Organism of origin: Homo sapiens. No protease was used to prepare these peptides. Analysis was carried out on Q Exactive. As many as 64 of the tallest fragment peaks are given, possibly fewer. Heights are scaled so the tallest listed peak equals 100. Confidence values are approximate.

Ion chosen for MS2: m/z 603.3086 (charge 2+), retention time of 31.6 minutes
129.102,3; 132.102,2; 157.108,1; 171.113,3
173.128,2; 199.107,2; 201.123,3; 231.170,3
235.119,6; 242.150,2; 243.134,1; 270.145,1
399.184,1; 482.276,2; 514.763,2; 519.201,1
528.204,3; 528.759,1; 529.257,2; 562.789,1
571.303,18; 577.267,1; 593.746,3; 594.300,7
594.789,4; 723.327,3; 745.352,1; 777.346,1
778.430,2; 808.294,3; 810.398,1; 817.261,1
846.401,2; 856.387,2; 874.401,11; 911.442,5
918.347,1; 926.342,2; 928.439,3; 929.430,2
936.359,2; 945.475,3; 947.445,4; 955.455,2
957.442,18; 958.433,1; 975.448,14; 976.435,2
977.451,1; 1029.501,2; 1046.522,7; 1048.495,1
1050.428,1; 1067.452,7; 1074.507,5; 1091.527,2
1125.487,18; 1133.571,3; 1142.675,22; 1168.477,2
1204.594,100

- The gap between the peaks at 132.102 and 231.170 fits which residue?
  Gap 99.068: valine (V), residue mass 99.068.

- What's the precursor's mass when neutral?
  Subtract 1.00728 from the m/z and multiply the result by 2: 1204.603 Da.

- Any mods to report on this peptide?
  Yes, this peptide carries oxidation on M6.

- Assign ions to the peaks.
  132.102 -> y1+ | 231.170 -> y2+ | 199.107 -> b2+ | 270.145 -> b3+ | 399.184 -> b4+ | 745.352 -> b7+ | 874.401 -> b8+ | 975.448 -> b9+ | 1074.507 -> b10+ | 810.398 -> b8-CH4SO+ | 856.387 -> b8-H2O+ | 911.442 -> b9-CH4SO+ | 957.442 -> b9-H2O+ | 958.433 -> b9-NH3+ | 528.759 -> b10-H2O++ | 171.113 -> a2+ | 242.150 -> a3+ | 846.401 -> a8+ | 947.445 -> a9+ | 1046.522 -> a10+ | 594.300 -> precursor-H2O++ | 594.789 -> precursor-NH3++

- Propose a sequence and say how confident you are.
  TPAEKM[Oxidation]AETVL
Confidence: 0.99
Next best: -

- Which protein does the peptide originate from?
  Golgin-45 (BLZF1, Q9H2G9), residues 331 to 341.

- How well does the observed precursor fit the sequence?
  The m/z should be 603.3077 in theory, so the error is +1.4 ppm.

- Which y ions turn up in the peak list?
  y1 and y2.

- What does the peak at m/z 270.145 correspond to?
  It is b3+ at m/z 270.145: the first 3 residues (TPA), charge 1+.